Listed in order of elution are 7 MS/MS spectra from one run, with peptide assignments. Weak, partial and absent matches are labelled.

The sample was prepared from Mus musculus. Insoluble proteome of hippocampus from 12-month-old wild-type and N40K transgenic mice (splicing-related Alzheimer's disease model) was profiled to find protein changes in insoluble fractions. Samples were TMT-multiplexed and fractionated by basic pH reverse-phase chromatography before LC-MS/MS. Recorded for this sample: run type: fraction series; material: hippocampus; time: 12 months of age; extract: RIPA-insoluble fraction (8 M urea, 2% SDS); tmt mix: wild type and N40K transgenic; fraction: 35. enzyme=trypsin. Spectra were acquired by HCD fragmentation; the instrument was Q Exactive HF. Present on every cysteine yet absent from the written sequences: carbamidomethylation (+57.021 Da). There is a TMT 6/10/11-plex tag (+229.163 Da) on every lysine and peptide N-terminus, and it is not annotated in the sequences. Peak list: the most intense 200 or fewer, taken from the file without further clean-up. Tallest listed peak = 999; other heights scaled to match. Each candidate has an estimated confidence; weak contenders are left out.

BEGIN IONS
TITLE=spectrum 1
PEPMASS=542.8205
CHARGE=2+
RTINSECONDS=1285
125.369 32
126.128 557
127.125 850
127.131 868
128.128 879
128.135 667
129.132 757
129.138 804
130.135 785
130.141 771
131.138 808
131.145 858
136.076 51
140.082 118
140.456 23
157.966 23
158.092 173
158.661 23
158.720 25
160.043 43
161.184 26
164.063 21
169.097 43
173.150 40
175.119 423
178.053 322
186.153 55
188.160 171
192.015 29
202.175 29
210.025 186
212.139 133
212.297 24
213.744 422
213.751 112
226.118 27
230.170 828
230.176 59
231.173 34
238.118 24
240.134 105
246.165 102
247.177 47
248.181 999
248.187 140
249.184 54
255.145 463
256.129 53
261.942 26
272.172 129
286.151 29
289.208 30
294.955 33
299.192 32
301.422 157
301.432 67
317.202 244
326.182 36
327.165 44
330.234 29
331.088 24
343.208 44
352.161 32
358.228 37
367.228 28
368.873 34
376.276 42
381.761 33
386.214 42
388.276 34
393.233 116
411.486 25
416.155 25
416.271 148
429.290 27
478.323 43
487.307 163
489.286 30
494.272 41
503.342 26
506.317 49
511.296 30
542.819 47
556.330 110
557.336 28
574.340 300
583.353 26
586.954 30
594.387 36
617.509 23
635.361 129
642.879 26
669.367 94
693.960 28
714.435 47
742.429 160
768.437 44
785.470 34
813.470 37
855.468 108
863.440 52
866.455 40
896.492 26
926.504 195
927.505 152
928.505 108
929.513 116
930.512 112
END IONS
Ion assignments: 126.128: reporter | 127.125: reporter | 127.131: reporter | 128.128: reporter | 128.135: reporter | 129.132: reporter | 129.138: reporter | 130.135: reporter | 130.141: reporter | 131.138: reporter | 131.145: reporter | 158.092: y1-NH3+ | 175.119: y1+ | 230.170: cleaved tag | 231.173: cleaved tag isotope | 238.118: int ASP-H2O | 240.134: int PAA | 255.145: y2-NH3+ | 256.129: int ASP | 272.172: y2+ | 289.208: a1+ | 317.202: b1+ | 326.182: y3-NH3+ | 327.165: int ASPA | 343.208: y3+ | 388.276: a2+ | 416.271: b2+ | 487.307: b3+ | 494.272: y5-NH3+ | 511.296: y5+ | 542.819: p++ | 556.330: b4-H2O+ | 557.336: b4-H2O+ isotope | 574.340: b4+ | 669.367: y7+ | 714.435: a6+ | 742.429: b6+ | 768.437: y8+ | 785.470: a7+ | 813.470: b7+
Likeliest peptide: SVASPAAPR (0.99)
Bonds covered: 7 of 8
Protein match: Small ribosomal subunit protein mS35 (Mrps35, Q8BJZ4)
Residues: 24-32
Observed mass: 1083.626 Da

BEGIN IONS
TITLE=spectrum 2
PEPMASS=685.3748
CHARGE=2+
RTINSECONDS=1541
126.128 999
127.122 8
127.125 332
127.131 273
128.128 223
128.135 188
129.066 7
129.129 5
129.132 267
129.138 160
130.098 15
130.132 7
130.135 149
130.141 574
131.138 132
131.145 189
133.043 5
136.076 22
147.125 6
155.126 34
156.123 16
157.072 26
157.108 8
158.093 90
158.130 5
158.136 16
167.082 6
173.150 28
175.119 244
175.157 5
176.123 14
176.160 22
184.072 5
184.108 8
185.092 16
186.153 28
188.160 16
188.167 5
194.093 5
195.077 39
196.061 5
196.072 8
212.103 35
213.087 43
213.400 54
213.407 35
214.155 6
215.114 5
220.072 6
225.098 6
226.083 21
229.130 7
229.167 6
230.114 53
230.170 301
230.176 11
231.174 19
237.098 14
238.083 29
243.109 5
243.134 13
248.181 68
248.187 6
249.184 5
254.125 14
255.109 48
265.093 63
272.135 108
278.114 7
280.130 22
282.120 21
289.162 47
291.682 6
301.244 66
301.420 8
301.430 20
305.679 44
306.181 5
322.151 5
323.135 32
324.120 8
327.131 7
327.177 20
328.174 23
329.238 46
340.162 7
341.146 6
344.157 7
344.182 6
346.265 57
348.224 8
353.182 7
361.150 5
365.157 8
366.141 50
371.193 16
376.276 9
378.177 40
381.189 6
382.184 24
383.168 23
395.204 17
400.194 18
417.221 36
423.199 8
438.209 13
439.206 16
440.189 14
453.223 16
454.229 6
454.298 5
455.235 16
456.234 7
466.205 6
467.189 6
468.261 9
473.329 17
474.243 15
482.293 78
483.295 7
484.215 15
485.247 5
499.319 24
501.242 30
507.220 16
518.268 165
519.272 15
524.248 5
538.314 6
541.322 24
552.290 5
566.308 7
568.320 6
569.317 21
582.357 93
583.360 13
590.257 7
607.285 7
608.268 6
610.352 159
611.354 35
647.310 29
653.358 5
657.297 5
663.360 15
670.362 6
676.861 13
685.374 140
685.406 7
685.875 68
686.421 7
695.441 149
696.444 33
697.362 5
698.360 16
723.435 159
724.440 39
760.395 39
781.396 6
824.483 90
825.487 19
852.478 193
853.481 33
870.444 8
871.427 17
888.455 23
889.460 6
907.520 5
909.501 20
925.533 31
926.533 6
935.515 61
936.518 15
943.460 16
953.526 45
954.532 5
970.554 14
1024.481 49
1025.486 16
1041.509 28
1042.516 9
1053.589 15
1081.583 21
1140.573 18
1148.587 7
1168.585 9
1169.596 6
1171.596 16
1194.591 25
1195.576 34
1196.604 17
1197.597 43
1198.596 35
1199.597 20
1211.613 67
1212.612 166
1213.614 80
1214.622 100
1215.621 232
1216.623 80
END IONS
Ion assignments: 126.128: reporter | 127.122: reporter | 127.125: reporter | 127.131: reporter | 128.128: reporter | 128.135: reporter | 129.129: reporter | 129.132: reporter | 129.138: reporter | 130.132: reporter | 130.135: reporter | 130.141: reporter | 131.138: reporter | 131.145: reporter | 157.108: y1-H2O+ | 158.093: y1-NH3+ | 175.119: y1+ | 176.123: y1+ isotope | 212.103: int TQ-H2O | 215.114: int QN-CO | 230.114: int TQ | 230.170: cleaved tag | 231.174: cleaved tag isotope | 243.109: int QN | 243.134: int LE | 254.125: int H(ox)Q-CO | 272.135: y2-NH3+ | 282.120: int H(ox)Q | 289.162: y2+ | 301.244: a1+ | 329.238: b1+ | 344.157: int TQN | 344.182: int LET | 353.182: int QLE-H2O | 371.193: int QLE | 395.204: int H(ox)QL | 400.194: y3-NH3+ | 417.221: y3+ | 454.298: a2+ | 468.261: b6-H2O++ | 482.293: b2+ | 483.295: b2+ isotope | 501.242: y4-NH3+ | 518.268: y4+ | 519.272: y4+ isotope | 524.248: int H(ox)QLE | 582.357: a3+ | 583.360: a3+ isotope | 610.352: b3+ | 611.354: b3+ isotope | 647.310: y5+ | 676.861: p-NH3++ | 685.374: p++ | 685.875: p++ isotope | 695.441: a4+ | 696.444: a4+ isotope | 723.435: b4+ | 724.440: b4+ isotope | 760.395: y6+ | 824.483: a5+ | 825.487: a5+ isotope | 852.478: b5+ | 853.481: b5+ isotope | 870.444: y7-H2O+ | 871.427: y7-NH3+ | 888.455: y7+ | 889.460: y7+ isotope | 925.533: a6+ | 926.533: a6+ isotope | 935.515: b6-H2O+ | 936.518: b6-H2O+ isotope | 953.526: b6+ | 954.532: b6+ isotope | 1024.481: y8-NH3+ | 1025.486: y8-NH3+ isotope | 1041.509: y8+ | 1042.516: y8+ isotope | 1053.589: a7+ | 1081.583: b7+
Likeliest peptide: VH(ox)QLETQNR (0.90)
Bonds covered: 8 of 8
Protein match: Alpha-internexin (Ina, P46660)
Residues: 112-120
Observed mass: 1368.735 Da

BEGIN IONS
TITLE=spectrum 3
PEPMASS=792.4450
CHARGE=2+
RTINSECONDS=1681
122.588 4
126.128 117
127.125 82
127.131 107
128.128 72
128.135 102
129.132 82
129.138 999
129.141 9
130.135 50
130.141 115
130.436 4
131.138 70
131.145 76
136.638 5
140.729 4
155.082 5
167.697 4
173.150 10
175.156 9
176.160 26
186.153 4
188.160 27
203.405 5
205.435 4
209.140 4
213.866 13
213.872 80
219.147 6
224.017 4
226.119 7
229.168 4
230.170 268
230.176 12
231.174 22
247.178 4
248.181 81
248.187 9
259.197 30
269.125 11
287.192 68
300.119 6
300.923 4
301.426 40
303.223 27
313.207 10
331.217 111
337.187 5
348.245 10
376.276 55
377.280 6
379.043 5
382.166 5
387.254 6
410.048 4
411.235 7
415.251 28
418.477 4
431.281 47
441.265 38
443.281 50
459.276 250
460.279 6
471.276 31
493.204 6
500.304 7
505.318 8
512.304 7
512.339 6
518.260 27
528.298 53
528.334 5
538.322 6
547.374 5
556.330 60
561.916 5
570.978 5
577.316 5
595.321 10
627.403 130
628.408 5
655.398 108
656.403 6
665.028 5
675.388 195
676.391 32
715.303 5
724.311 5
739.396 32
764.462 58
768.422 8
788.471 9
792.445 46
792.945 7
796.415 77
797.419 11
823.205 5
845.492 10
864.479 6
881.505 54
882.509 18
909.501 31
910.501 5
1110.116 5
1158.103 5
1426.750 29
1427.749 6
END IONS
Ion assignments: 126.128: reporter | 127.125: reporter | 127.131: reporter | 128.128: reporter | 128.135: reporter | 129.132: reporter | 129.138: reporter | 129.141: reporter | 130.135: reporter | 130.141: reporter | 131.138: reporter | 131.145: reporter | 226.119: int AGP | 230.170: cleaved tag | 231.174: cleaved tag isotope | 259.197: a1+ | 269.125: int GPN | 287.192: b1+ | 300.119: int P(ox)GE | 376.276: y1+ | 377.280: y1+ isotope | 443.281: a3+ | 471.276: b3+ | 500.304: a4+ | 505.318: y2+ | 528.298: b4+ | 675.388: y4+ | 676.391: y4+ isotope | 739.396: b6+ | 768.422: a7+ | 788.471: y5+ | 792.445: p++ | 792.945: p++ isotope | 796.415: b7+ | 797.419: b7+ isotope | 845.492: y6+ | 881.505: a8+ | 882.509: a8+ isotope | 909.501: b8+ | 910.501: b8+ isotope
Likeliest peptide: GP(ox)AGPNGIP(ox)GEK (0.75) or anything else (0.25)
Observed mass: 1582.875 Da

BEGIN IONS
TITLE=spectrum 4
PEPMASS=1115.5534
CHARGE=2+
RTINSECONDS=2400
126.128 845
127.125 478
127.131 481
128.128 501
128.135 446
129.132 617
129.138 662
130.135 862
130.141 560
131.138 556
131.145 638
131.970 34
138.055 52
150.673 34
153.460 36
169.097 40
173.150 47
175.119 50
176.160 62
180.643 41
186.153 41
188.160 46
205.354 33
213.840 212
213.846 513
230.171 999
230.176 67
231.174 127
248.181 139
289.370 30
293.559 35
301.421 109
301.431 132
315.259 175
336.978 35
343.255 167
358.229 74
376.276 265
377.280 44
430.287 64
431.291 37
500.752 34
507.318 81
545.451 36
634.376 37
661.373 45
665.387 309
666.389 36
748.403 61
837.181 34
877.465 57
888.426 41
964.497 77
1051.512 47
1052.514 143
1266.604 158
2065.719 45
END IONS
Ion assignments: 126.128: reporter | 127.125: reporter | 127.131: reporter | 128.128: reporter | 128.135: reporter | 129.132: reporter | 129.138: reporter | 130.135: reporter | 130.141: reporter | 131.138: reporter | 131.145: reporter | 230.171: cleaved tag | 231.174: cleaved tag isotope | 315.259: a1+ | 343.255: b1+ | 376.276: y1+ | 377.280: y1+ isotope | 430.287: b2+ | 431.291: b2+ isotope | 507.318: y2+ | 661.373: b5+ | 665.387: y4+ | 666.389: y4+ isotope | 748.403: b6+ | 877.465: y6+ | 964.497: y7+ | 1051.512: b9+ | 1052.514: b9+ isotope
Likeliest peptide: LSGSSSTSDVDSPDSAMK isolated at M+1 (0.99)
Bonds covered: 10 of 17
Protein match: TOG array regulator of axonemal microtubules protein 1 (Togaram1, Q6A070)
Residues: 987-1004
Observed mass: 2229.092 Da (M+1 peak)

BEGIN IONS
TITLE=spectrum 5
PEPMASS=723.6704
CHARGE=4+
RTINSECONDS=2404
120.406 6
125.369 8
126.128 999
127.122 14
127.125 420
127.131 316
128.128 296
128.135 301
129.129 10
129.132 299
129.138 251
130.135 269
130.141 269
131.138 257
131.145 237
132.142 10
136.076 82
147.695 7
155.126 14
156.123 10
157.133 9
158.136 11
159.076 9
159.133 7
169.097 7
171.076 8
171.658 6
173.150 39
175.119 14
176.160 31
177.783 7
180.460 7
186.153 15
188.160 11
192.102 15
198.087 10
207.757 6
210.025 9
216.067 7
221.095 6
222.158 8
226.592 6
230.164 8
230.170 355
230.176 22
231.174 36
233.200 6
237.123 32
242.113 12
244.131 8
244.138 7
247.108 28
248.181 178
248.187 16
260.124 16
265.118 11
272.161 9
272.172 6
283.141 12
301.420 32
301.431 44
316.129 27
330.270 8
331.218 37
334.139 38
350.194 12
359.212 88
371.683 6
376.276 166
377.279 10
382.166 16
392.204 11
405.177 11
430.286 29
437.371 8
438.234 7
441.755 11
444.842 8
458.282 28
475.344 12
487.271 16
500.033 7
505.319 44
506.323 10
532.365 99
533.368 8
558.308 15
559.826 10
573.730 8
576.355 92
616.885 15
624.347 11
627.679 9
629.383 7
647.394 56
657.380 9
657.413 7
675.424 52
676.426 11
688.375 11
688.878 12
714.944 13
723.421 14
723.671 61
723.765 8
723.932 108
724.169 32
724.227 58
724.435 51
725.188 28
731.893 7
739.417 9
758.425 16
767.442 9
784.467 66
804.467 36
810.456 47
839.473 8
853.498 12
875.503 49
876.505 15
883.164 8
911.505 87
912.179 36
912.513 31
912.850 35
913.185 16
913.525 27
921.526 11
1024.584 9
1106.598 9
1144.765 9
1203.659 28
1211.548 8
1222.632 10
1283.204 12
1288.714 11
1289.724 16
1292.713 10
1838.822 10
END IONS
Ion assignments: 126.128: reporter | 127.122: reporter | 127.125: reporter | 127.131: reporter | 128.128: reporter | 128.135: reporter | 129.129: reporter | 129.132: reporter | 129.138: reporter | 130.135: reporter | 130.141: reporter | 131.138: reporter | 131.145: reporter | 132.142: reporter isotope | 230.170: cleaved tag | 231.174: cleaved tag isotope | 331.218: a1+ | 359.212: b1+ | 376.276: y1+ | 377.279: y1+ isotope | 430.286: a2+ | 458.282: b2+ | 505.319: y2+ | 506.323: y2+ isotope | 559.826: b6++ | 576.355: y3+ | 616.885: y7++ | 624.347: b7++ | 657.413: y4-H2O+ | 675.424: y4+ | 676.426: y4+ isotope | 688.375: b8++ | 688.878: b8++ isotope | 714.944: y9++ | 723.421: p++++ | 723.671: p++++ isotope | 731.893: b9++ | 739.417: b14+++ | 804.467: y5+ | 875.503: y6+ | 876.505: y6+ isotope
Likeliest peptide: EVSSKEEQSPVKAEVAEK isolated at M+1 (0.99)
Bonds covered: 13 of 17
Protein match: Microtubule-associated protein 1B (Map1b, P14873)
Residues: 606-623
Observed mass: 2890.652 Da (M+1 peak)

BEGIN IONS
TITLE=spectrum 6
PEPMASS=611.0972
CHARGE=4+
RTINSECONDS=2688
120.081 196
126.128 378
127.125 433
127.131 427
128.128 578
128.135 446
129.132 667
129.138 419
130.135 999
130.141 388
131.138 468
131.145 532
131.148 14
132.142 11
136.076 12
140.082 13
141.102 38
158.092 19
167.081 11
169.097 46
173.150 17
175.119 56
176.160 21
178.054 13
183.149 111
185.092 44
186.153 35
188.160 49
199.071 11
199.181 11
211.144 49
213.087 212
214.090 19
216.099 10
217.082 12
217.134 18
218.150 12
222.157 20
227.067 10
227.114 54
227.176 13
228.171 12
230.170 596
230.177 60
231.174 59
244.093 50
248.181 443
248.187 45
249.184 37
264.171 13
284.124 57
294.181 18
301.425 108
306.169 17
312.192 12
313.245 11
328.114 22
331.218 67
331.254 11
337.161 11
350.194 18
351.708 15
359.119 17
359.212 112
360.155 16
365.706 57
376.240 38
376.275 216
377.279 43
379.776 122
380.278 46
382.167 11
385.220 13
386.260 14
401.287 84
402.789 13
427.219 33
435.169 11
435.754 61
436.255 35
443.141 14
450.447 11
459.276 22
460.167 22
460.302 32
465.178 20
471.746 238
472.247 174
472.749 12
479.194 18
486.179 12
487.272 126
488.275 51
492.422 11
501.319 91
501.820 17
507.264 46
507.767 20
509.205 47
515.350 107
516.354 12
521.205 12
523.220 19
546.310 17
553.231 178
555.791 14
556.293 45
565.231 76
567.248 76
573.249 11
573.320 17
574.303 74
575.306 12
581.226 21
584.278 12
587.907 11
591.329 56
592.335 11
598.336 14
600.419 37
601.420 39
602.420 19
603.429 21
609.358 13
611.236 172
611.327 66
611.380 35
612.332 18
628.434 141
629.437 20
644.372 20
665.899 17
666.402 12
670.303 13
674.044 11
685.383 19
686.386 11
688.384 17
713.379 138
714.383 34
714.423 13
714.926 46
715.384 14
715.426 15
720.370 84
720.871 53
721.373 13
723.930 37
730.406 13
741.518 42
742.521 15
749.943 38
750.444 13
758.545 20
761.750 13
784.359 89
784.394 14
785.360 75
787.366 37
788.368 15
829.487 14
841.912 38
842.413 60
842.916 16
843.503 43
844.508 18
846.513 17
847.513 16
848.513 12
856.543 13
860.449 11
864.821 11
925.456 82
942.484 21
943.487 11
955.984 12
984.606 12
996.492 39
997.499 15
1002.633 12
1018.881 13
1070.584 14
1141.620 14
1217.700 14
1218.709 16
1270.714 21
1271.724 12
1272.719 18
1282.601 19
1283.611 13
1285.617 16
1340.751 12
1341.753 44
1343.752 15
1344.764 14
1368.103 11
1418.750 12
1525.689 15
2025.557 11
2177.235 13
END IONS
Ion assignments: 126.128: reporter | 127.125: reporter | 127.131: reporter | 128.128: reporter | 128.135: reporter | 129.132: reporter | 129.138: reporter | 130.135: reporter | 130.141: reporter | 131.138: reporter | 131.145: reporter | 131.148: reporter | 132.142: reporter isotope | 230.170: cleaved tag | 231.174: cleaved tag isotope | 284.124: int PDA | 294.181: int PIT-H2O | 312.192: int PIT | 331.218: a1+ | 359.119: int DQD | 359.212: b1+ | 365.706: b4++ | 376.275: y1+ | 377.279: y1+ isotope | 379.776: y4++ | 380.278: y4++ isotope | 427.219: int PITD | 459.276: a2+ | 460.167: int TDQD | 471.746: b6++ | 472.247: b6++ isotope | 472.749: b6++ 2nd isotope | 487.272: b2+ | 488.275: b2+ isotope | 501.319: y6++ | 501.820: y6++ isotope | 507.264: b7++ | 507.767: b7++ isotope | 515.350: y2-NH3+ | 516.354: y2-NH3+ isotope | 546.310: a3+ | 555.791: b8++ | 556.293: b3-H2O+ | 574.303: b3+ | 575.306: b3+ isotope | 609.358: y8++ | 628.434: y3-NH3+ | 629.437: y3-NH3+ isotope | 665.899: y9++ | 666.402: y9++ isotope | 670.303: int PITDQD | 713.379: b4-NH3+ | 714.383: b4-NH3+ isotope | 714.423: y10++ | 714.926: y10++ isotope | 715.384: b4-NH3+ 2nd isotope | 715.426: y10++ 2nd isotope | 720.370: b11++ | 720.871: b11++ isotope | 721.373: b11++ 2nd isotope | 730.406: b4+ | 741.518: y4-NH3+ | 742.521: y4-NH3+ isotope | 749.943: y11++ | 750.444: y11++ isotope | 758.545: y4+ | 784.394: b12++ | 841.912: b13++ | 842.413: b13++ isotope | 842.916: b13++ 2nd isotope | 856.543: y5-NH3+ | 925.456: b6-NH3+ | 942.484: b6+ | 943.487: b6+ isotope | 984.606: y6-NH3+ | 996.492: b7-NH3+ | 997.499: b7-NH3+ isotope | 1217.700: y8+ | 1218.709: y8+ isotope
Likeliest peptide: EQSRPDAPITDQDILRK isolated at M+1 (0.99)
Bonds covered: 12 of 16
Protein match: Zinc finger CCCH-type containing 12B (Zc3h12b, G3X9I7)
Residues: 239-255
Observed mass: 2440.360 Da (M+1 peak)

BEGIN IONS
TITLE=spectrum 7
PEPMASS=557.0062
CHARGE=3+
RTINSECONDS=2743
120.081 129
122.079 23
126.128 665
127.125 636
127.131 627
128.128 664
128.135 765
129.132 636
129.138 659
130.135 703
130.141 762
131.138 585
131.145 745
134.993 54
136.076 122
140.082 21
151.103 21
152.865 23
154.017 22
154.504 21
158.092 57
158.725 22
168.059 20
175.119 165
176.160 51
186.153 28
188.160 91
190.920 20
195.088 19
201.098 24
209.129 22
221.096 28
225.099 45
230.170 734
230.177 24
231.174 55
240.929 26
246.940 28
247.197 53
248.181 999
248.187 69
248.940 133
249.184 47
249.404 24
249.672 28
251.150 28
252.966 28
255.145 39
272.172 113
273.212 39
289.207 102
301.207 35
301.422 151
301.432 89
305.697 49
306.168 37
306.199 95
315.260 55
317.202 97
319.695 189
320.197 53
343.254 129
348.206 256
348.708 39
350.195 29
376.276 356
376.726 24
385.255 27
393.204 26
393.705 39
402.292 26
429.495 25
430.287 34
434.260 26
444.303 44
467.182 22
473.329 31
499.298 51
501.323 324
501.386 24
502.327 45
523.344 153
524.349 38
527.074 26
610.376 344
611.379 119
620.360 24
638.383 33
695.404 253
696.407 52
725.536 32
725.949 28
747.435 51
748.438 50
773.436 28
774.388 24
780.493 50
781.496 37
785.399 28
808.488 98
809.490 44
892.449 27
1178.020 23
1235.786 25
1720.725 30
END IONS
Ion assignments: 120.081: immonium F | 126.128: reporter | 127.125: reporter | 127.131: reporter | 128.128: reporter | 128.135: reporter | 129.132: reporter | 129.138: reporter | 130.135: reporter | 130.141: reporter | 131.138: reporter | 131.145: reporter | 230.170: cleaved tag | 231.174: cleaved tag isotope | 315.260: a1+ | 319.695: b4++ | 320.197: b4++ isotope | 343.254: b1+ | 348.206: b5++ | 348.708: b5++ isotope | 376.276: y1+ | 444.303: b2+ | 473.329: a3+ | 501.323: b3+ | 502.327: b3+ isotope | 523.344: y2+ | 524.349: y2+ isotope | 610.376: y3+ | 611.379: y3+ isotope | 638.383: b4+ | 695.404: b5+ | 696.407: b5+ isotope | 747.435: y4+ | 748.438: y4+ isotope | 780.493: a6+ | 781.496: a6+ isotope | 808.488: b6+ | 809.490: b6+ isotope
Likeliest peptide: LTGHGLIHSFK isolated at M+1 (0.99)
Bonds covered: 10 of 10
Protein match: DmX-like protein 2 (Dmxl2, Q8BPN8)
Residues: 2967-2977
Observed mass: 1667.997 Da (M+1 peak)